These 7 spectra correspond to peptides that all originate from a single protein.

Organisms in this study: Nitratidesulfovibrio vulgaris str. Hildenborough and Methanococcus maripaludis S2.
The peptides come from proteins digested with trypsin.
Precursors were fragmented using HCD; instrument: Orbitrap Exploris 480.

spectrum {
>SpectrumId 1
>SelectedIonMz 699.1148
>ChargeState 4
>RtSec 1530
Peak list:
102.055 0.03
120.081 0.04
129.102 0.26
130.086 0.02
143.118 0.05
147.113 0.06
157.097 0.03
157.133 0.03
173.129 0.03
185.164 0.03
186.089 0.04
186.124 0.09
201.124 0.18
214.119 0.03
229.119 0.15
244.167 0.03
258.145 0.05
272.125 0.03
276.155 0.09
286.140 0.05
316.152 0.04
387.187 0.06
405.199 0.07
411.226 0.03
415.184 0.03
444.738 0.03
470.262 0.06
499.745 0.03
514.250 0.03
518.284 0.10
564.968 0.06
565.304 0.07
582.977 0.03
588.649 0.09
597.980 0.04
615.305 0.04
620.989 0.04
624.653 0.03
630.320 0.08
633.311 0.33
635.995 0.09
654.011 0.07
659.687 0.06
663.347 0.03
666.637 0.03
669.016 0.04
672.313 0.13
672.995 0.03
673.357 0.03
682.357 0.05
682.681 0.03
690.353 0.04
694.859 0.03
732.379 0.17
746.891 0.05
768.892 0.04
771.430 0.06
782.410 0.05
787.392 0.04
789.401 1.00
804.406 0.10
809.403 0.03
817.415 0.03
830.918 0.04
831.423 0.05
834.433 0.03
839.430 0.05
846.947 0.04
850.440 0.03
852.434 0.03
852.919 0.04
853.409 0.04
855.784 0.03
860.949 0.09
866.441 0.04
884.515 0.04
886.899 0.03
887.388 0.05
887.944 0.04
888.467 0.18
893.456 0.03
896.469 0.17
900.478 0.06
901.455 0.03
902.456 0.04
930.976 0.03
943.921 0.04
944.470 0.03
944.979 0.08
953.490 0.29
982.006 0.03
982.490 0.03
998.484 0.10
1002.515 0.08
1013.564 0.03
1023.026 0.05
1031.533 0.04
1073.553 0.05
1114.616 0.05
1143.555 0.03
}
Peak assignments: 147.113 y1+ | 276.155 y2+ | 405.199 y3+ | 518.284 y4+ | 633.311 y5+ | 732.379 y6+ | 789.401 y7+ | 888.467 y8+ | 444.738 y8++ | 1002.515 y9+ | 1073.553 y10+ | 855.784 y23+++ | 229.119 b2+ | 316.152 b3+ | 1143.555 b10+ | 768.892 b13++ | 804.406 b14++ | 860.949 b15++ | 896.469 b16++ | 597.980 b16+++ | 953.490 b17++ | 635.995 b17+++ | 669.016 b18+++ | 1031.533 b19++ | 129.102 y1-H2O+ | 130.086 y1-NH3+ | 258.145 y2-H2O+ | 387.187 y3-H2O+ | 615.305 y5-H2O+ | 411.226 b4-H2O+ | 852.434 b15-NH3++ | 944.979 b17-NH3++ | 1023.026 b19-NH3++ | 201.124 a2+ | 694.859 p-NH3++++ | 157.097 internal VG | 186.089 internal AN | 186.124 internal NV-CO | 214.119 internal NV | 272.125 internal GVD | 102.055 imm E
ID: VESLKDLNEDHKQALANVGVDIEEK, 0.99

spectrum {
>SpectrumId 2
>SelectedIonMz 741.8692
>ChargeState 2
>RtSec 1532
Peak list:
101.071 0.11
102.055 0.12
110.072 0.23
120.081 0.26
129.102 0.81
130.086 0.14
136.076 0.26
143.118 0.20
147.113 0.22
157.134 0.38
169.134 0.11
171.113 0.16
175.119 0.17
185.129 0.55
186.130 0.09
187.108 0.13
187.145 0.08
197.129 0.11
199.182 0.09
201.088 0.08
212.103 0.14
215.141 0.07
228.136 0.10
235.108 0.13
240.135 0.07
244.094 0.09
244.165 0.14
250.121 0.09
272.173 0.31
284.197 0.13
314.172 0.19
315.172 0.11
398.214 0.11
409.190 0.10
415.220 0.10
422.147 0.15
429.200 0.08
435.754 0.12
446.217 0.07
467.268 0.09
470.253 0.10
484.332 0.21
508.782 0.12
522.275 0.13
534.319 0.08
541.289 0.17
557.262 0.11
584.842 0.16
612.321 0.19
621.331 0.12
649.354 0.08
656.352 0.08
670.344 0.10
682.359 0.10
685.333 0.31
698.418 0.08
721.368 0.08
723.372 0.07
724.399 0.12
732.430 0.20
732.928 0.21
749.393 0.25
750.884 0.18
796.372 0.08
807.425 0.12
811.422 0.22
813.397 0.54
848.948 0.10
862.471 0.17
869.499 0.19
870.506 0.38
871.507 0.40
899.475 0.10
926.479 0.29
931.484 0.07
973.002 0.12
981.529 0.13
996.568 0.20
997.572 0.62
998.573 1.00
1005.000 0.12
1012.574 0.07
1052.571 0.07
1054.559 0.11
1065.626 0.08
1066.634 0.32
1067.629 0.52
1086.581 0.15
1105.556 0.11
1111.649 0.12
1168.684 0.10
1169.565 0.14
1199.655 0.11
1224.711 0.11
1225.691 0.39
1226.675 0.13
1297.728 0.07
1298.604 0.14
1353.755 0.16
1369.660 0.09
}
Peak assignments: 175.119 y1+ | 409.190 y3+ | 522.275 y4+ | 685.333 y5+ | 813.397 y6+ | 926.479 y7+ | 1169.565 y9+ | 1298.604 y10+ | 1369.660 y11+ | 185.129 b2+ | 314.172 b3+ | 429.200 b4+ | 557.262 b5+ | 670.344 b6+ | 749.393 y6-CH4SO+ | 796.372 y6-NH3+ | 157.134 a2+ | 101.071 imm Q | 102.055 imm E | 136.076 imm Y
ID: IAEDQIQYLM(ox)SR, 0.99

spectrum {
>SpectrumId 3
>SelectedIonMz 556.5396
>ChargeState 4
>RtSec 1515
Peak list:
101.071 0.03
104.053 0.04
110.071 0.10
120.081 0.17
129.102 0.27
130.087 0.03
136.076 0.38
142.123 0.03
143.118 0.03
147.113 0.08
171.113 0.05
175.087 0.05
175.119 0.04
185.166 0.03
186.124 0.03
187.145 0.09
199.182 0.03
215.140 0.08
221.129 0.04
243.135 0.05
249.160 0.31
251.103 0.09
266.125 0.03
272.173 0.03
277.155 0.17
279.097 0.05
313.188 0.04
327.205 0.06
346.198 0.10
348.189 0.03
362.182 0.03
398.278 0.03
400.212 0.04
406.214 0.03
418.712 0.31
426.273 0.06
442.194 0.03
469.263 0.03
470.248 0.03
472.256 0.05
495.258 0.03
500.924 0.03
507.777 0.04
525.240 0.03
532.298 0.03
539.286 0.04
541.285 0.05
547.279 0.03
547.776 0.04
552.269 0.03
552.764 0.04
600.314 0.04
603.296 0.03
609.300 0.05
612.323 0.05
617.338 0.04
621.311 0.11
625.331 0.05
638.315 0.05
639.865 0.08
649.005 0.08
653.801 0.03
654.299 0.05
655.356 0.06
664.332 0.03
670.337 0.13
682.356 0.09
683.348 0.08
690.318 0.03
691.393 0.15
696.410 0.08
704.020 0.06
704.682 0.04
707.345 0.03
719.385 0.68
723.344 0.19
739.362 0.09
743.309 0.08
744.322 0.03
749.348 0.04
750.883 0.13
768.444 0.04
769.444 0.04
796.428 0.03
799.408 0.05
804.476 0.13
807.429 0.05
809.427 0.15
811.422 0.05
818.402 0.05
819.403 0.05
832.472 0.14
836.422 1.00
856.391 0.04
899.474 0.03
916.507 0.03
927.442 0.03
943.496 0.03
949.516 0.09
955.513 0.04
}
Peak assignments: 175.119 y1+ | 272.173 y2+ | 532.298 y9++ | 625.331 y10++ | 682.356 y11++ | 750.883 y12++ | 500.924 y12+++ | 807.429 y13++ | 621.311 y15+++ | 670.337 y16+++ | 704.020 y17+++ | 215.140 b2+ | 609.300 b10++ | 187.145 a2+ | 104.053 imm M | 110.071 imm H | 120.081 imm F
ID: LTFTM(ox)IHNWGENVHVRPR, 0.99
Probably co-isolated: ARTLGGYIPTNETFK (3+), giving 147.113 y1+ | 638.315 y5+ | 719.385 b7+ | 739.362 y6+ | 832.472 b8+ | 836.422 y7+

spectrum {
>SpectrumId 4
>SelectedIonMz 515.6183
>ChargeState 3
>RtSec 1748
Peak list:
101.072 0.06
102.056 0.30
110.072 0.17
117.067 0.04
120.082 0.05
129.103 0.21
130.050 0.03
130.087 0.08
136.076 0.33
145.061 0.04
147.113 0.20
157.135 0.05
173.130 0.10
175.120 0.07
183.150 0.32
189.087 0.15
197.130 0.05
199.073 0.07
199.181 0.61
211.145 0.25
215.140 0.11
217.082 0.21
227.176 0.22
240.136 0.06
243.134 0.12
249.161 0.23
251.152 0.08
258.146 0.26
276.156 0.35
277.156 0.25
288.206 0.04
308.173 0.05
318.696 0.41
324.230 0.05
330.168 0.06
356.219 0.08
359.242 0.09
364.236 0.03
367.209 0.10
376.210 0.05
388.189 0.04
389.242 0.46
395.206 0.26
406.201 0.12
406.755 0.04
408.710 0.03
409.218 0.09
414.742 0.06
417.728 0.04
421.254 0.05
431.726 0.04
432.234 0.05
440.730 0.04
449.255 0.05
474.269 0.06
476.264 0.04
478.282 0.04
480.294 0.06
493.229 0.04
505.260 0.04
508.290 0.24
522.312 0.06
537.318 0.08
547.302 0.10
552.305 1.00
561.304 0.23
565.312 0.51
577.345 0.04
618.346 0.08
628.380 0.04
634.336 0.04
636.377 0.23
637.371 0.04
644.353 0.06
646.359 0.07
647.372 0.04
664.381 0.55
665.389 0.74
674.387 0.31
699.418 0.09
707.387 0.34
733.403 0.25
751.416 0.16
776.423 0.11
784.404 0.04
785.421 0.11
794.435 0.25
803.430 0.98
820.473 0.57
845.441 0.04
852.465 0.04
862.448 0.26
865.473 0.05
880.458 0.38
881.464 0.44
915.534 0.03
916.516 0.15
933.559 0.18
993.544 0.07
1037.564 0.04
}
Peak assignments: 147.113 y1+ | 276.156 y2+ | 389.242 y3+ | 552.305 y4+ | 665.389 y5+ | 794.435 y6+ | 881.464 y7+ | 1037.564 y9+ | 644.353 y11++ | 145.061 b2+ | 258.146 b3+ | 395.206 b4+ | 508.290 b5+ | 565.312 b6+ | 664.381 b7+ | 751.416 b8+ | 376.210 b8++ | 880.458 b9+ | 440.730 b9++ | 993.544 b10+ | 129.103 y1-H2O+ | 130.087 y1-NH3+ | 647.372 y5-H2O+ | 776.423 y6-H2O+ | 432.234 y7-H2O++ | 240.136 b3-H2O+ | 547.302 b6-H2O+ | 733.403 b8-H2O+ | 367.209 b8-H2O++ | 862.448 b9-H2O+ | 431.726 b9-H2O++ | 117.067 a2+ | 480.294 a5+ | 537.318 a6+ | 852.465 a9+ | 189.087 internal SE-CO | 199.073 internal SE-H2O | 215.140 internal EI-CO | 217.082 internal SE | 243.134 internal EI | 249.161 internal IY-CO | 251.152 internal LH | 277.156 internal IY | 308.173 internal GLH | 330.168 internal SEI | 364.236 internal LHL | 388.189 internal EIY-H2O | 406.201 internal EIY | 421.254 internal GLHL | 493.229 internal SEIY | 102.056 imm E | 110.072 imm H | 136.076 imm Y
ID: SGLHLGVSEIYLEK, 0.99
Probably co-isolated: IIELSDALR (2+), giving 175.120 y1+ | 227.176 b2+ | 288.206 y2+ | 356.219 b3+ | 359.242 y3+ | 474.269 y4+ | 561.304 y5+ | 674.387 y6+ | 803.430 y7+ | 916.516 y8+

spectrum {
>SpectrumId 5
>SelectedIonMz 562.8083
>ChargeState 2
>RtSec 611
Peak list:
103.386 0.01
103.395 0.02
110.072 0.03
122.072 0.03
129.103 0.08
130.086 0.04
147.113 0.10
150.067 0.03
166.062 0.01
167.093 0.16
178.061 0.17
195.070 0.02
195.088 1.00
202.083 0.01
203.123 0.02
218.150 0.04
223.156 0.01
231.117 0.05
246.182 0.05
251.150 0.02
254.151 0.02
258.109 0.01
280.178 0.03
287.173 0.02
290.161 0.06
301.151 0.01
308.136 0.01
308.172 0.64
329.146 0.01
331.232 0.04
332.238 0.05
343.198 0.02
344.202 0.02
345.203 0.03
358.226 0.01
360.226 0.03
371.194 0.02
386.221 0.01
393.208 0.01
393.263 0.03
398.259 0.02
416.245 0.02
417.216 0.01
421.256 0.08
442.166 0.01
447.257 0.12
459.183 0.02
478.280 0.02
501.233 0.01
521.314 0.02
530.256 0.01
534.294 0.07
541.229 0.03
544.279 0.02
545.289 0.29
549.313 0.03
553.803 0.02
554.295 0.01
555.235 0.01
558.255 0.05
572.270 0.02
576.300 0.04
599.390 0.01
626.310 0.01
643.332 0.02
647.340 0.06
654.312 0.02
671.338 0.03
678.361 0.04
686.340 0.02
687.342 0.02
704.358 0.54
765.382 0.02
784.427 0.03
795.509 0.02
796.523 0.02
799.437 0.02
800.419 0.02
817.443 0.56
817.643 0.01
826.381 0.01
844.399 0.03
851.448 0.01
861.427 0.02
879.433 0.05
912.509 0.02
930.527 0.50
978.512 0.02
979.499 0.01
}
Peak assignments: 147.113 y1+ | 246.182 y2+ | 360.226 y3+ | 447.257 y4+ | 576.300 y5+ | 647.340 y6+ | 704.358 y7+ | 817.443 y8+ | 930.527 y9+ | 534.294 y10++ | 195.088 b2+ | 308.172 b3+ | 421.256 b4+ | 478.280 b5+ | 549.313 b6+ | 678.361 b7+ | 879.433 b9+ | 129.103 y1-H2O+ | 130.086 y1-NH3+ | 343.198 y3-NH3+ | 799.437 y8-H2O+ | 800.419 y8-NH3+ | 912.509 y9-H2O+ | 290.161 b3-H2O+ | 861.427 b9-H2O+ | 167.093 a2+ | 280.178 a3+ | 393.263 a4+ | 553.803 p-H2O++ | 554.295 p-NH3++ | 202.083 internal SN | 223.156 internal HL-CO | 251.150 internal HL | 258.109 internal GAE | 301.151 internal SNV | 371.194 internal IGAE | 110.072 imm H
ID: GHLIGAESNVK, 0.99

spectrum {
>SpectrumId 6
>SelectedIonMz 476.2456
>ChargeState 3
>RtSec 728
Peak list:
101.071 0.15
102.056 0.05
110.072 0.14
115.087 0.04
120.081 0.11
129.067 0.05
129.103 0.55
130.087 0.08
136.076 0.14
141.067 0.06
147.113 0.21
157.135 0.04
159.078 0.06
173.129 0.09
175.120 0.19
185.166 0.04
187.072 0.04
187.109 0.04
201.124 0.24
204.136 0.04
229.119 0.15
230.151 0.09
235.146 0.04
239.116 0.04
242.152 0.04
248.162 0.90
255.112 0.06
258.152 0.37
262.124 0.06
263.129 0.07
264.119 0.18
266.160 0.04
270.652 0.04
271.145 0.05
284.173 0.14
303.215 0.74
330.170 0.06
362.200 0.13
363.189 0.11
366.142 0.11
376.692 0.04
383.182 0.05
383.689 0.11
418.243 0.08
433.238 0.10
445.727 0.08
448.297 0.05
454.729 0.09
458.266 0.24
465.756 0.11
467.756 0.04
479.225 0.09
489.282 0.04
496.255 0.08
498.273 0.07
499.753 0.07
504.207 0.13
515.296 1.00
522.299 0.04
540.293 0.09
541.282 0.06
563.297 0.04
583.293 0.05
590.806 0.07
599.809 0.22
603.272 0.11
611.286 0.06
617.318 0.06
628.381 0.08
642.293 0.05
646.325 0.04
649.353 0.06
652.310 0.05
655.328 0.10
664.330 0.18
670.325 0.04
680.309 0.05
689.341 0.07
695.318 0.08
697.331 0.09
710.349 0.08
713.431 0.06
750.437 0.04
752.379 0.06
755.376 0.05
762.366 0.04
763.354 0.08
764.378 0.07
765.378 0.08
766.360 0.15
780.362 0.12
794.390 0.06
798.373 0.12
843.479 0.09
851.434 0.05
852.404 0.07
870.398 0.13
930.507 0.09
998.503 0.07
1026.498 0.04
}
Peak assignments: 147.113 y1+ | 284.173 y2+ | 642.293 y5+ | 755.376 y6+ | 870.398 y7+ | 998.503 y8+ | 499.753 y8++ | 599.809 y10++ | 664.330 y11++ | 229.119 b2+ | 129.103 y1-H2O+ | 130.087 y1-NH3+ | 266.160 y2-H2O+ | 590.806 y10-H2O++ | 655.328 b6-NH3+ | 201.124 a2+ | 102.056 imm E | 110.072 imm H
ID: VESLKDLNEDHK, 0.99

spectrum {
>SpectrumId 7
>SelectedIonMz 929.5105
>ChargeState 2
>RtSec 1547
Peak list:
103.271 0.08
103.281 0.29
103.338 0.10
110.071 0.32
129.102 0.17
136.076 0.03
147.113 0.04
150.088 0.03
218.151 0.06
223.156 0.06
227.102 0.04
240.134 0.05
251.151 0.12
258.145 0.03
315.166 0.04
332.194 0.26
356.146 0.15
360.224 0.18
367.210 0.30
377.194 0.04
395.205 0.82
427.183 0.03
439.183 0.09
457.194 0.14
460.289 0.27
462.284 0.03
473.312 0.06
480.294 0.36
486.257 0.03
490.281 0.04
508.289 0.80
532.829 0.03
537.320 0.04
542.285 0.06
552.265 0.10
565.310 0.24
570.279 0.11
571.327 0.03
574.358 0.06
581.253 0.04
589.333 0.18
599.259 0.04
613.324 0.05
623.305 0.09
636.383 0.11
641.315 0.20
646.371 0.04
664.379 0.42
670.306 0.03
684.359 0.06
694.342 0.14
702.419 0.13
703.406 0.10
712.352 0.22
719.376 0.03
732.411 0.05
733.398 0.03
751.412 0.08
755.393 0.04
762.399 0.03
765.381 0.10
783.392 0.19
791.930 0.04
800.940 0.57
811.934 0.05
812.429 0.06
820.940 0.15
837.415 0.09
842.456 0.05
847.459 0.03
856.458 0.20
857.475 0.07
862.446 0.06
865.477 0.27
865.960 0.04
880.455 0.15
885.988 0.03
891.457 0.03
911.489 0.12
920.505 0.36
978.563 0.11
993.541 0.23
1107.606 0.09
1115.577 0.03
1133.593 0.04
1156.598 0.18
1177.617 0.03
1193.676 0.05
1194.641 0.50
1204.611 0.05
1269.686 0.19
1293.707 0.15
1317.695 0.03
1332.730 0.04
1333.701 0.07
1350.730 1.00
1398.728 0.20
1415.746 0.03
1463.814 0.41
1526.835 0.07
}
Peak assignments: 147.113 y1+ | 218.151 y2+ | 332.194 y3+ | 460.289 y4+ | 589.333 y5+ | 702.419 y6+ | 865.477 y7+ | 978.563 y8+ | 1107.606 y9+ | 1194.641 y10+ | 1293.707 y11+ | 1350.730 y12+ | 1463.814 y13+ | 732.411 y13++ | 800.940 y14++ | 857.475 y15++ | 885.988 y16++ | 258.145 b3+ | 395.205 b4+ | 508.289 b5+ | 565.310 b6+ | 664.379 b7+ | 751.412 b8+ | 880.455 b9+ | 993.541 b10+ | 1156.598 b11+ | 1269.686 b12+ | 1398.728 b13+ | 1526.835 b14+ | 820.940 b15++ | 856.458 b16++ | 129.102 y1-H2O+ | 315.166 y3-NH3+ | 571.327 y5-H2O+ | 1177.617 y10-NH3+ | 1332.730 y12-H2O+ | 1333.701 y12-NH3+ | 791.930 y14-H2O++ | 240.134 b3-H2O+ | 377.194 b4-H2O+ | 490.281 b5-H2O+ | 646.371 b7-H2O+ | 733.398 b8-H2O+ | 862.446 b9-H2O+ | 811.934 b15-H2O++ | 812.429 b15-NH3++ | 367.210 a4+ | 480.294 a5+ | 537.320 a6+ | 636.383 a7+ | 920.505 p-H2O++ | 223.156 internal LH-CO | 251.151 internal LH | 110.071 imm H | 136.076 imm Y
ID: SGLHLGVSEIYLEKNAK, 0.99

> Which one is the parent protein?
SUF system FeS cluster assembly SufBD core domain-containing protein (MMP1169, Q6LY24, Methanococcus maripaludis).

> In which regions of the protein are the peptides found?
VESLKDLNEDHK (43-54), VESLKDLNEDHKQALANVGVDIEEK (43-67), SGLHLGVSEIYLEK (184-197), SGLHLGVSEIYLEKNAK (184-200), LTFTMIHNWGENVHVRPR (201-218), GHLIGAESNVK (304-314), IAEDQIQYLMSR (354-365).

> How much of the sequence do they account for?
Residues covered: 83; residues in the protein: 418; coverage: 20%.